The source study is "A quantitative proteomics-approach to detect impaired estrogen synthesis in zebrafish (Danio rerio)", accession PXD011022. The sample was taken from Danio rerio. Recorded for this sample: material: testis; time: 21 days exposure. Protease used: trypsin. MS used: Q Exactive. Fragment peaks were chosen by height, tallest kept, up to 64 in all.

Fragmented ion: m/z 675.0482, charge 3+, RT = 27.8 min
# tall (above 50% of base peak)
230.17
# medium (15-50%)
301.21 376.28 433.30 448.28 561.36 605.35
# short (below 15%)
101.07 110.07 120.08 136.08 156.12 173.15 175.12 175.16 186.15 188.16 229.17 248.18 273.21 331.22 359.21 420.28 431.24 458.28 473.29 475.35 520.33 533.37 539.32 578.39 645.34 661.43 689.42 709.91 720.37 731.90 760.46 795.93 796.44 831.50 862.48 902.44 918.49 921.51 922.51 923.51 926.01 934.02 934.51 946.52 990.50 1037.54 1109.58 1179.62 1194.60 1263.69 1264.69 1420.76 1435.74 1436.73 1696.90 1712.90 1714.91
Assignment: [TMT6plex]-AFLQAADK[TMT6plex]DGDGK[TMT6plex]
Estimated probability: 99%
Other possibilities: none
Molecular formula: C81[13C]12H150N19[15N]3O27
Monoisotopic mass: 2022.1354 Da
Mass error: -6.3 ppm
From protein: Parvalbumin 6 isoform X1 (pvalb6, A0AC58IIH2)
Residues: 178-190
Species: Danio rerio
Fragment annotation: 101.07 = imm Q; 120.08 = imm F; 230.17 = cleaved tag; 273.21 = a1; 301.21 = b1; 376.28 = y1; 420.28 = a2; 433.30 = y2; 448.28 = b2; 473.29 = int(DK[TMT6plex]); 533.37 = a3; 539.32 = y6^2+; 561.36 = b3; 605.35 = y4; 645.34 = int(DK[TMT6plex]DG); 661.43 = a4; 689.42 = b4; 709.91 = b9^2+; 720.37 = y5; 731.90 = y10^2+; 760.46 = b5; 795.93 = b11^2+; 796.44 = b11^2+ iso1; 831.50 = b6; 946.52 = b7; 1263.69 = y8; 1264.69 = y8 iso1